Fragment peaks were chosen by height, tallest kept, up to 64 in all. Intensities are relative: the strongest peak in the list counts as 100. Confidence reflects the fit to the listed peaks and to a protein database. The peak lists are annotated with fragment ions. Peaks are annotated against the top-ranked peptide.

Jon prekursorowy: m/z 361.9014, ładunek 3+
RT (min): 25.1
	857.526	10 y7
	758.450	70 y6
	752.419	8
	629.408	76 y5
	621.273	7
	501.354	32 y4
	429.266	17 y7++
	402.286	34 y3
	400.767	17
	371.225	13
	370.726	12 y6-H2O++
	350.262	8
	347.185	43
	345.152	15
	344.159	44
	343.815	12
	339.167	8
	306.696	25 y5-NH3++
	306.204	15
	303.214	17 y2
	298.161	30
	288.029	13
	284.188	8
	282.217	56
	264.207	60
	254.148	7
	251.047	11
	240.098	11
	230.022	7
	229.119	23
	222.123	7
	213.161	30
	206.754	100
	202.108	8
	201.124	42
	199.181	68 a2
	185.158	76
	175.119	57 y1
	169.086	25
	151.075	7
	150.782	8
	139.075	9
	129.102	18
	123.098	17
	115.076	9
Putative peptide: ILVEQVVKR [99%]
Modifications: none
Calculated monoisotopic mass: 1082.6812 Da
Precursor error: +1.1 ppm
Intensity explained: 35%
Bonds covered: 7 of 8
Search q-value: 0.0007
Protein match: Inosine-5'-monophosphate dehydrogenase related protein II (PF1953, Q8TZN4)
Position in protein: 5-13
Organism: Pyrococcus furiosus
Precursor neutral mass: 1082.682 Da

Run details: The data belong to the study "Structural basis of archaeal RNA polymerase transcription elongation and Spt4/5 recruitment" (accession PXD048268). Species: Pyrococcus furiosus. Structure-function study of archaeal RNA polymerase and Spt4/5 in Pyrococcus furiosus. Affinity purification-mass spectrometry compared His-tagged RNA polymerase (rpoD-tagged strain) pulldowns with a His-tag-only control strain to identify interacting proteins, four replicates each. The sample: strain: HisOnly; material: His-tag affinity eluate from cell lysate; genotype: plasmid expressing 6xHis-tag only; treatment: pulldown bait: His-tag only (control); time: 12 hours growth; medium: half-strength SME with yeast extract, peptone, pyruvate; setting: 95 °C, anaerobic. Proteins were cut into peptides with trypsin. Recorded on Q Exactive HF.